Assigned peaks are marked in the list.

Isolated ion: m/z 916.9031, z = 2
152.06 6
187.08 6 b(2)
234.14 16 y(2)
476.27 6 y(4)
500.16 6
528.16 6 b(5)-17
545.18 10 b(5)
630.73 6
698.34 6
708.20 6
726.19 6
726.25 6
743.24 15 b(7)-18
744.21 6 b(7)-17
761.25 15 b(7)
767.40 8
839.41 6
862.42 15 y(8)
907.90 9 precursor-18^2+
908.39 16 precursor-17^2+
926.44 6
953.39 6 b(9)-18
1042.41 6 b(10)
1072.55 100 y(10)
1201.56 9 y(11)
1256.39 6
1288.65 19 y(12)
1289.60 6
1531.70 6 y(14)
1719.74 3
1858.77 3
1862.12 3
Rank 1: DADNESEPLAGEEEISK, probability 0.99
Mods: none
Elemental formula: C74H117N19O35
Mass error: -2.3 ppm
Matched intensity: 76%
Backbone bonds with an ion: 9 of 16
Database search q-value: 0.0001
Measured neutral mass: 1831.792 Da
Order taken from the database: D1-A2, N4-E5, P8-L9, G11-E13, E14-I15, S16-K17

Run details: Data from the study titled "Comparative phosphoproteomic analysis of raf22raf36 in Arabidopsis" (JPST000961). The sample comes from Arabidopsis thaliana. The digest was prepared with trypsin. Instrument: TripleTOF 5600.